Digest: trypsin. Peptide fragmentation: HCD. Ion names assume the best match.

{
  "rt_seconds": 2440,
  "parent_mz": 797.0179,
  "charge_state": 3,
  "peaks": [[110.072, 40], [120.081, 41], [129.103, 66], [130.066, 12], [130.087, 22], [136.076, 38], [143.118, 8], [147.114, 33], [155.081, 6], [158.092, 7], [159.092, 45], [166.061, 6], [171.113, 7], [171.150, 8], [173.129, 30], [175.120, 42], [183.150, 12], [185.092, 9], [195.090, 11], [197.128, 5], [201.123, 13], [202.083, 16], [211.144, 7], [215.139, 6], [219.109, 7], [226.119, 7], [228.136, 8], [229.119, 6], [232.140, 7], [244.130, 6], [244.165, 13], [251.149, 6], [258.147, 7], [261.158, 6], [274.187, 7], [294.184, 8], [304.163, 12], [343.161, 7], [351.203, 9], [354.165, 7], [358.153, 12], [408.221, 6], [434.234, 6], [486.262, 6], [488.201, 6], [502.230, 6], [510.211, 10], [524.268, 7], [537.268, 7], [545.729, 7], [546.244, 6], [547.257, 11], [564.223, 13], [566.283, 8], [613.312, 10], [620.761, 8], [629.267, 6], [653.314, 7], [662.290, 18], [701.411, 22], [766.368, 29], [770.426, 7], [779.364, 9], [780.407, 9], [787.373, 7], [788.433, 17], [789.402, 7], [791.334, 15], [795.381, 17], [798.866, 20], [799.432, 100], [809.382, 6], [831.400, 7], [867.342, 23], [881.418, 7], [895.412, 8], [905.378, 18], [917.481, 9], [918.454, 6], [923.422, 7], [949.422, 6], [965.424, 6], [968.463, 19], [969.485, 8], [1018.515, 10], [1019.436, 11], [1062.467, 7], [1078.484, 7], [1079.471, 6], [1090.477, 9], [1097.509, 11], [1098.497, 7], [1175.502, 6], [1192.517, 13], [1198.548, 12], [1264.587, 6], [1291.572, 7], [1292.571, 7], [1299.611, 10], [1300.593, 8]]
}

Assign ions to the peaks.
147.114  y1
294.184  y2
524.268  y4
653.314  y5
881.418  y7
968.463  y8
1097.509  y9
1198.548  y10
1299.611  y11
547.257  b5
662.290  b6
791.334  b7
905.378  b8
1019.436  b9
510.211  b9(2+)
545.729  b10(2+)
1292.571  b12
129.103  y1-H2O
130.087  y1-NH3
1079.471  y9-H2O
120.081  Imm-F

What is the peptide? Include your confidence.
RGDFADENNATTESDIEETFK - 0.99

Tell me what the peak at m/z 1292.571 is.
m/z 1292.571, ion b12, the first 12 residues (RGDFADENNATT), charge 1+.

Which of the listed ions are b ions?
b5, b6, b7, b8, b9, b10 and b12.